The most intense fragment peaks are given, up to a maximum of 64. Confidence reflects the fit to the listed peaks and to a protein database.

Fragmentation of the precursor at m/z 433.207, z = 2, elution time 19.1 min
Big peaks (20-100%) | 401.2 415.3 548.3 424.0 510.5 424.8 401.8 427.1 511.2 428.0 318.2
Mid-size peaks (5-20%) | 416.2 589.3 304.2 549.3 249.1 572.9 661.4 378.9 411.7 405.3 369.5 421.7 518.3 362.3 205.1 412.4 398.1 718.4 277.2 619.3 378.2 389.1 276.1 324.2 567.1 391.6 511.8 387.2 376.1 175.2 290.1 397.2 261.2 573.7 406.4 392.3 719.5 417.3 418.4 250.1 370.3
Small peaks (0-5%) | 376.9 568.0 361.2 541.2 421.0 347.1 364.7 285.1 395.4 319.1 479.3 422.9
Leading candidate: M(ox)GLDATNK
Assignment confidence: confident, 99%
Explained intensity: 22%
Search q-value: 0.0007
Species: Escherichia coli
Neutral mass: 864.399 Da
Order taken from the database: D4-A5, N7-K8
Annotated peaks:
  261.2 y2
  362.3 y3
  548.3 y5
  661.4 y6
  718.4 y7
  205.1 b2
  318.2 b3
  290.1 a3
  424.0 precursor-H2O++
  549.3 y5 M+1

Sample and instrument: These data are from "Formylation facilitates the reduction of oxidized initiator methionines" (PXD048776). Sampled organism(s): Escherichia coli. Sample conditions: method: C18 nanoLC, Orbitrap Fusion Lumos, positive mode, DDA CID. The protease here was trypsin. Fragmentation | CID. The fragment scans are low resolution (about ±0.5 m/z).